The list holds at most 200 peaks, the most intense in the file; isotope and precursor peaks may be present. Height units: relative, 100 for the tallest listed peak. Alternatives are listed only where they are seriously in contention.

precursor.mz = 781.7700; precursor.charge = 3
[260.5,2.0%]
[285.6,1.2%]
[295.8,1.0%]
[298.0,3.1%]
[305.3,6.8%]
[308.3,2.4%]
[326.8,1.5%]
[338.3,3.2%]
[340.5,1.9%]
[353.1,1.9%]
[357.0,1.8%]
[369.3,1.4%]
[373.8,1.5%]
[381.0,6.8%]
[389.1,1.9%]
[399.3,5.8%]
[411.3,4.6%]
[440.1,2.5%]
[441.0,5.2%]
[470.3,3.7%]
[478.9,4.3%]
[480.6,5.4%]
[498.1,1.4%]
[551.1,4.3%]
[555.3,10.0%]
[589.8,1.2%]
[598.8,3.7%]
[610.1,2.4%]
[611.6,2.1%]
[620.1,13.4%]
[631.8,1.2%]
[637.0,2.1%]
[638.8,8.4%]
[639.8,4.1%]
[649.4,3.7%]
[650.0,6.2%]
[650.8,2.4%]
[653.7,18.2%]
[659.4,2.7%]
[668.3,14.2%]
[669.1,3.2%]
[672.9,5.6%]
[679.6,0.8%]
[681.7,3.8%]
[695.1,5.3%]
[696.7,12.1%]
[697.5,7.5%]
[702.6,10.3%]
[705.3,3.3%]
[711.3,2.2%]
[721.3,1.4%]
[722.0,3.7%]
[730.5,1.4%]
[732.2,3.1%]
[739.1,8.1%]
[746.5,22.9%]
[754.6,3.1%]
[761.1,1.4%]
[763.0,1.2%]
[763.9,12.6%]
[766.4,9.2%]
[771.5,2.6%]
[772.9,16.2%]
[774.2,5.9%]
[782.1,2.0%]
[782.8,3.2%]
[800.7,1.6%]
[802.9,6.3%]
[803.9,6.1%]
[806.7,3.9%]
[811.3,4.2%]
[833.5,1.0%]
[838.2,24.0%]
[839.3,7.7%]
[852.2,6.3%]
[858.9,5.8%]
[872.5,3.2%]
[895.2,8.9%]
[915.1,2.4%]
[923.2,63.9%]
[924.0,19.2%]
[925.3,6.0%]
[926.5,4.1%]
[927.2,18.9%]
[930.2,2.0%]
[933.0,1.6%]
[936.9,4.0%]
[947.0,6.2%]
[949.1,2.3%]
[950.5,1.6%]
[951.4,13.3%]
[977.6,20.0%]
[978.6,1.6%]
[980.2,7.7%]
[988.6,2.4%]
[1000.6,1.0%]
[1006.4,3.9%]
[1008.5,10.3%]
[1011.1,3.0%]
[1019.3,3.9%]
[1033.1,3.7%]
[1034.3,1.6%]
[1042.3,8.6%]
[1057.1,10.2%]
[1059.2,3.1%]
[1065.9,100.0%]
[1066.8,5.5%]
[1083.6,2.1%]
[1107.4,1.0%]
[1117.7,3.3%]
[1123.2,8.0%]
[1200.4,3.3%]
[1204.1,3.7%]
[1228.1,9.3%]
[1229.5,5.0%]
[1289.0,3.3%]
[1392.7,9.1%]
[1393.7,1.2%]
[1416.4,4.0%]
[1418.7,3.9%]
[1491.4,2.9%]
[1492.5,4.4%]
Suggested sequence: VLN(+0.98)GLGIAIVSTSEGVITDKEAR
Reliability: 95%
Elemental formula: C101H175N27O36 | Calculated mass: 2342.2693 Da | Precursor error: +8.0 ppm | Neutral mass: 2342.288 Da
Peak assignments:
555.3: b6
653.7: y12++ or y19+++
668.3: b7
669.1: b7 isotope
696.7: y13++
739.1: b8
746.5: y14++
802.9: y15++
838.2: y16++
895.2: y17++
923.2: y18++
951.4: b10
1008.5: y20++
1057.1: y21-H2O++
1065.9: y21++
1392.7: y13
1393.7: y13 isotope

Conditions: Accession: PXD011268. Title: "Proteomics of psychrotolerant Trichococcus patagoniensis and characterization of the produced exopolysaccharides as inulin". The sample was taken from Trichococcus patagoniensis. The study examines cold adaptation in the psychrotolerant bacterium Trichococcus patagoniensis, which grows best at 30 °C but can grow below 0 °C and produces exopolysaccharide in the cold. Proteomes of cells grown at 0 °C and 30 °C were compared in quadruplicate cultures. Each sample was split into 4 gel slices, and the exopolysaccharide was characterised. Sample conditions: strain: DSM 18806T; material: cells; treatment: growth at 0 °C; extract: French press lysate, in-gel tryptic digest; fraction: gel slice d. The peptides result from digestion with trypsin. Recorded with CID fragmentation (instrument: LTQ Orbitrap). Fragment masses are of low resolution, good to about 0.5 m/z.